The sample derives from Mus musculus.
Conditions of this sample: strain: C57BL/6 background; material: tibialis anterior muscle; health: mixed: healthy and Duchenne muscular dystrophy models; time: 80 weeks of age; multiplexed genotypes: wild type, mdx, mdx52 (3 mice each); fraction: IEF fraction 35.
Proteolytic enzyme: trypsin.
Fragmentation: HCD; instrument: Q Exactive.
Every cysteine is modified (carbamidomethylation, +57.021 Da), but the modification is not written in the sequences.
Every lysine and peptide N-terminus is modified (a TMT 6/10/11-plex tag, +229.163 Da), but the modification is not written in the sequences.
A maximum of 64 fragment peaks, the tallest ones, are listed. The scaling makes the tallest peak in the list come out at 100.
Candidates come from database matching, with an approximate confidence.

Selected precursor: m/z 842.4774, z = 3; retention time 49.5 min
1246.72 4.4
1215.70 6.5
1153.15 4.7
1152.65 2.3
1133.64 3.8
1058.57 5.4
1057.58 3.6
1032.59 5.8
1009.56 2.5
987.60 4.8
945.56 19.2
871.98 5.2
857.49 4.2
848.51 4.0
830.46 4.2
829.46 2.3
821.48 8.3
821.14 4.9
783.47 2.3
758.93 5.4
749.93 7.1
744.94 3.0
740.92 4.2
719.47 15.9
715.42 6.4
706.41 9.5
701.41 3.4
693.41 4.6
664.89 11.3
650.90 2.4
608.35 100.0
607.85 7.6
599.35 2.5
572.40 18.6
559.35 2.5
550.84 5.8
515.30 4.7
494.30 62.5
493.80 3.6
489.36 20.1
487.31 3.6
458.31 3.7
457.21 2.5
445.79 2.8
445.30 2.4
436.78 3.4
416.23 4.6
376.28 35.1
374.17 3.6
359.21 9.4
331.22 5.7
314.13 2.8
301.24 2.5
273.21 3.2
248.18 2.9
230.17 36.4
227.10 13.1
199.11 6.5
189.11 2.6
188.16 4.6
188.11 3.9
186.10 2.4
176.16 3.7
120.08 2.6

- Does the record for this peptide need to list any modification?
  Yes. Present: oxidation on M14.

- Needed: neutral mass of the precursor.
  2524.410 Da = 3 × (m/z − 1.00728).

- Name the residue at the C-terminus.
  K, that is, lysine.

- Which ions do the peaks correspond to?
  120.08: F immonium; 199.11: int. PE-CO; 227.10: int. PE; 230.17: whole tag; 314.13: int. SPE; 331.22: a(1); 359.21: b(1); 374.17: int. PEF; 376.28: y(1); 416.23: b(2); 436.78: b(4)^2+; 487.31: a(3); 489.36: y(2); 494.30: b(5)^2+; 515.30: b(3); 550.84: b(6)^2+; 572.40: y(3)-CH4SO; 599.35: b(7)-H2O^2+; 608.35: b(7)^2+; 664.89: b(8)^2+; 706.41: b(9)-H2O^2+; 715.42: b(9)^2+; 719.47: y(4)-CH4SO; 749.93: b(10)-H2O^2+; 758.93: b(10)^2+; 783.47: y(4); 821.14: precursor-CH4SO^3+; 821.48: precursor-CH4SO^3+ isotope; 848.51: y(5)-CH4SO; 871.98: b(12)^2+; 945.56: y(6)-CH4SO; 1009.56: y(6); 1032.59: y(7)-CH4SO; 1133.64: y(8)-CH4SO; 1215.70: b(7); 1246.72: y(9)-CH4SO

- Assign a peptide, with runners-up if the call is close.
    EGVKDIDITSPEFM(ox)IK	very strong

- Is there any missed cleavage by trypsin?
  Yes, 1; the enzyme did not cut after K4.